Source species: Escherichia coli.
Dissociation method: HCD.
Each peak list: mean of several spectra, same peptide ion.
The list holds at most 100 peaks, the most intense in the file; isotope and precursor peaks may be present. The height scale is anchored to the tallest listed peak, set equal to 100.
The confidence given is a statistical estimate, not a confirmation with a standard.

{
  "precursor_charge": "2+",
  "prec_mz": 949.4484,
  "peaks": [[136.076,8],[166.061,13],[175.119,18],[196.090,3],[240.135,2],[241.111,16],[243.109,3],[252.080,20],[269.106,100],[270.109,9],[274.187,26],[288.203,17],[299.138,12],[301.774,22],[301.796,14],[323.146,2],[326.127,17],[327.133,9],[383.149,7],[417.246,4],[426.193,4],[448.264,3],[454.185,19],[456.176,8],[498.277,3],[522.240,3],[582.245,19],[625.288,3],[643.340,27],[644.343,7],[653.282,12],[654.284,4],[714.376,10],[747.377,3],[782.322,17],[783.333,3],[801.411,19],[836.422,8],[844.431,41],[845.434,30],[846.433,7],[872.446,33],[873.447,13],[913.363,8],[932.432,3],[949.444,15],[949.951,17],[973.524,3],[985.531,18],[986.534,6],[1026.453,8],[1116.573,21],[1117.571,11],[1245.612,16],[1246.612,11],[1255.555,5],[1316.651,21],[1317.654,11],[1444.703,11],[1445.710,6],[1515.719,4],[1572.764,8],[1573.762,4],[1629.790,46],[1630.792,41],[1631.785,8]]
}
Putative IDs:
1) MHGGAQAEMIASAPEEIR (secure)
Chemical formula: C78H128N24O27S2 | Monoisotopic mass: 1896.8822 Da | Explained intensity: 74% | Backbone bonds with an ion: 15 of 17 | Source protein: DNA helicase IV (helD, P15038) | Protein positions: 365-382 | Taxon: Escherichia coli | Order not shown by the fragments: M1-H2, P14-E15
Labelled peaks: 175.119 [y1] | 288.203 [y2] | 417.246 [y3] | 643.340 [y5] | 714.376 [y6] | 801.411 [y7] | 872.446 [y8] | 985.531 [y9] | 1116.573 [y10] | 1245.612 [y11] | 1316.651 [y12] | 1444.703 [y13] | 1572.764 [y15] | 1629.790 [y16] | 269.106 [b2] | 326.127 [b3] | 383.149 [b4] | 454.185 [b5] | 582.245 [b6] | 653.282 [b7] | 782.322 [b8] | 913.363 [b9] | 1026.453 [b10] | 1255.555 [b13] | 241.111 [a2] | 426.193 [a5] | 625.288 [a7] | 949.444 [prec++] | 323.146 [internal HGGA] | 270.109 [b2 13C] | 327.133 [b3 13C] | 644.343 [y5 13C] | 654.284 [b7 13C] | 783.333 [b8 13C] | 873.447 [y8 13C] | 949.951 [prec++ 13C] | 986.534 [y9 13C] | 1117.571 [y10 13C] | 1246.612 [y11 13C] | 1317.654 [y12 13C] | 1445.710 [y13 13C] | 1573.762 [y15 13C] | 1630.792 [y16 13C] | 1631.785 [y16 13C2]